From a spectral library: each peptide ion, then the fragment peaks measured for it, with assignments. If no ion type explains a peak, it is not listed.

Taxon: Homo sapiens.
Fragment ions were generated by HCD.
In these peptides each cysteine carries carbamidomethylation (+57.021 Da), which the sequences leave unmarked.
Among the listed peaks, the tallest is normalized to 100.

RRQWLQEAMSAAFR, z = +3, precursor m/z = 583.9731
120.081	81	F immonium
158.093	26	y1-NH3
159.092	29	W immonium
175.120	92	y1
305.162	31	y2-NH3
424.243	23	b3-NH3
434.749	37	b6²⁺
464.264	29	y4
499.272	70	b7²⁺
551.295	100	y5
578.299	77	parent-NH3³⁺
610.323	56	b4-NH3
643.829	26	b10²⁺
679.344	69	b11²⁺
682.336	75	y6
714.864	98	b12²⁺
723.406	54	b5-NH3
753.371	95	y7
788.398	42	b13²⁺
851.467	26	b6-NH3
882.415	65	y8
1010.473	38	y9
Probability correct: 0.99